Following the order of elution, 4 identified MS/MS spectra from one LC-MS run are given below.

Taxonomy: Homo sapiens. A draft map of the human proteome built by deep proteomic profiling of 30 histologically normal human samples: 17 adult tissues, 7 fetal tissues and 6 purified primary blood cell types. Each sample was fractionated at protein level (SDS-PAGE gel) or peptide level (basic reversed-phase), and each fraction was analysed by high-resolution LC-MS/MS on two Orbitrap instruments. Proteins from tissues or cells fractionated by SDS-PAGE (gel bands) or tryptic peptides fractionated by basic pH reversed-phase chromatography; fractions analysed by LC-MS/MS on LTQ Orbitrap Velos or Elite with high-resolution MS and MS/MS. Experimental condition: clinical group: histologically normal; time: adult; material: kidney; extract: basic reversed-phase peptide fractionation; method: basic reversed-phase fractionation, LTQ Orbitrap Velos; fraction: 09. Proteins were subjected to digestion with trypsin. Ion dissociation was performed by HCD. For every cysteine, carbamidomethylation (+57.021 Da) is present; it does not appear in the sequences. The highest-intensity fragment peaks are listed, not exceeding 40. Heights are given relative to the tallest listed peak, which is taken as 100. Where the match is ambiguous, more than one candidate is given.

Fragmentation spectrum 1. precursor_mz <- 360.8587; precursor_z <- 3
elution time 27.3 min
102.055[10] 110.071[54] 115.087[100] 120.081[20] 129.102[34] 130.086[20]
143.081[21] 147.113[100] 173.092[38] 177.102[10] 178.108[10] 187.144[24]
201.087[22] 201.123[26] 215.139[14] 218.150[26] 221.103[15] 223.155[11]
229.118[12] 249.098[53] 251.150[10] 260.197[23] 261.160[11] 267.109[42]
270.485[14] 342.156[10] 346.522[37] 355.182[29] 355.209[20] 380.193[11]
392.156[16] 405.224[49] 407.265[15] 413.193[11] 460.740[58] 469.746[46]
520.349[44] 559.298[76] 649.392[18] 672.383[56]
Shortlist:
- (+43.01)-VEHIGFHAK (99%)
Backbone bonds with an ion: 7 of 8
Identified fragments: 102.055 imm E, 110.071 imm H, 115.087 a1, 120.081 imm F, 129.102 y1-18, 130.086 y1-17, 143.081 b1, 147.113 y1, 178.108 y3^2+, 201.123 y2-17, 218.150 y2, 223.155 HI-28 internal, 249.098 EH-18 internal, 251.150 HI internal, 267.109 EH internal, 270.485 y7^3+, 342.156 GFH internal, 355.182 precursor-17^3+, 355.209 y3, 380.193 EHI internal, 405.224 y7^2+, 413.193 GFHA internal, 460.740 y8-18^2+, 469.746 y8^2+, 559.298 y5, 672.383 y6

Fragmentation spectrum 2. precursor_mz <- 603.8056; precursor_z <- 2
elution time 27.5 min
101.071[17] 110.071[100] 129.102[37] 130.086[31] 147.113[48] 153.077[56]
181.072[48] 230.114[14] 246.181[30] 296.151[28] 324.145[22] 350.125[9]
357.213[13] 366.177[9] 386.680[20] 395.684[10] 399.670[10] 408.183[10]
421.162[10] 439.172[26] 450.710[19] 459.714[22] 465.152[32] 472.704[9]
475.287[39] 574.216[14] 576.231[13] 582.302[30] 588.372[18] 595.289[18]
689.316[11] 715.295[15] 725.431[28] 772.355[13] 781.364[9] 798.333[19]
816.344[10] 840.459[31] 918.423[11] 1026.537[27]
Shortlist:
- (+43.01)-HWDHLTQVK (99%)
Backbone bonds with an ion: 7 of 8
Identified fragments: 101.071 imm Q, 110.071 imm H, 129.102 y1-18, 130.086 y1-17, 147.113 y1, 153.077 a1, 181.072 b1, 230.114 TQ internal, 246.181 y2, 357.213 y3-17, 366.177 DHL internal, 408.183 b6-18^2+, 439.172 WDH internal, 472.704 b7-17^2+, 475.287 y4, 588.372 y5, 595.289 precursor-17^2+, 725.431 y6, 840.459 y7, 1026.537 y8

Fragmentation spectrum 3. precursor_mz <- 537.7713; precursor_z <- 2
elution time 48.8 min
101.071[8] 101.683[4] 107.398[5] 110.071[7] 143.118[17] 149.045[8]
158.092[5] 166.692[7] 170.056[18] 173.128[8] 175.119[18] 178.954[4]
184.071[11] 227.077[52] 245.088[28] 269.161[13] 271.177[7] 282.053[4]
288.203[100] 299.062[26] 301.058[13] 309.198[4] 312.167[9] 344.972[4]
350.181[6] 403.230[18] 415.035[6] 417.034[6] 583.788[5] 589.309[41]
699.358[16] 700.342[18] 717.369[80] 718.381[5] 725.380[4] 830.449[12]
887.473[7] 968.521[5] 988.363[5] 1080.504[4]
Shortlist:
- (+43.01)-GSGIQWDLR (99%)
Backbone bonds with an ion: 7 of 8
Identified fragments: 101.071 imm Q, 158.092 y1-17, 170.056 b2-18, 175.119 y1, 227.077 b3-18, 245.088 b3, 271.177 y2-17, 288.203 y2, 350.181 y5-18^2+, 403.230 y3, 589.309 y4, 699.358 y5-18, 700.342 y5-17, 717.369 y5, 830.449 y6, 887.473 y7

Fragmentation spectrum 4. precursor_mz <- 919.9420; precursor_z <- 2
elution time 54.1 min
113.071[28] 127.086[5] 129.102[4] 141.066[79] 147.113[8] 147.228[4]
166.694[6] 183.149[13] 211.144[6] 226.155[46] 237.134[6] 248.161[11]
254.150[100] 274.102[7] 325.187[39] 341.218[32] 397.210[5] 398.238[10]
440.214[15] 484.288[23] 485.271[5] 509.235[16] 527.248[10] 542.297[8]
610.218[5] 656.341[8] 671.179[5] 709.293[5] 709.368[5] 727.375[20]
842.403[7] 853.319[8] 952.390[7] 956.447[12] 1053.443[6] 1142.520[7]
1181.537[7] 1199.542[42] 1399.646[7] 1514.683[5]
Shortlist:
- (+43.01)-PIADSLGWNDAGDHVTK (99%)
Backbone bonds with an ion: 14 of 16
Identified fragments: 113.071 a1, 129.102 y1-18, 141.066 b1, 147.113 y1, 226.155 a2, 237.134 HV internal, 248.161 y2, 254.150 b2, 274.102 ADS internal, 325.187 b3, 440.214 b4, 484.288 y4, 509.235 b5-18, 527.248 b5, 656.341 y6, 709.368 y7-18, 727.375 y7, 842.403 y8, 956.447 y9, 1142.520 y10, 1181.537 y11-18, 1199.542 y11, 1399.646 y13, 1514.683 y14